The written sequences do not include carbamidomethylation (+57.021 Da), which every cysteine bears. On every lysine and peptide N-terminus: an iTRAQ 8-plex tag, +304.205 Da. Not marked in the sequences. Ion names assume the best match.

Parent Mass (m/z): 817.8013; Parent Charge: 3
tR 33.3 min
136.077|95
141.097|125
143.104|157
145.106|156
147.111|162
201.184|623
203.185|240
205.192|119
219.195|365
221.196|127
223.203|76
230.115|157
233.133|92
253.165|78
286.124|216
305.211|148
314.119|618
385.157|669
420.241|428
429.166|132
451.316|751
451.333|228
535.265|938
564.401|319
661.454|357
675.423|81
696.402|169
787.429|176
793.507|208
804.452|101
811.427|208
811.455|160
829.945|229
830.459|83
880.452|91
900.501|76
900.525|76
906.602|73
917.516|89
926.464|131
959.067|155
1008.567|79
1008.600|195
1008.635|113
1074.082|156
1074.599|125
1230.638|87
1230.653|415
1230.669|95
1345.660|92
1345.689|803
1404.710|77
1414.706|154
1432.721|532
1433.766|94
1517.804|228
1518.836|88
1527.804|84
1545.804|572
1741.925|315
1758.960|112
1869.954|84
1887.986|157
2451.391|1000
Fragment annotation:
2451.39: prec
535.27: b2
1345.69: b9
451.32: y1
1545.80: b11
1432.72: b10
420.24: b1
564.40: y2
1741.93: b13-H2O
829.95: b12++
1517.80: a11
793.51: y4
787.43: b4-NH3
230.12: int TQ
1887.99: b14
959.07: y14++
1414.71: b10-H2O
305.21: tag ion
804.45: b4
1230.67: b8
1527.80: b11-H2O
900.50: b5-NH3
906.60: y5
Peptide call: DDLRLPTDDSLLTQIK [near certain, 99%]
PTMs: only the fixed ones; Molecular formula: C93[13C]14H183N27[15N]2O35; Monoisotopic mass: 2450.3842 Da; Precursor mass error: -0.9 ppm; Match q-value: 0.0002; Taxon: Arachis hypogaea; Measured neutral mass: 2450.382 Da

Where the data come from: Source species: Arachis hypogaea. Recorded for this sample: run type: fraction series; material: shell; extract: high-pH reversed-phase peptide fraction; itraq channels: mixed treatment conditions. Proteins were cut into peptides with trypsin. The instrument used was TripleTOF 5600.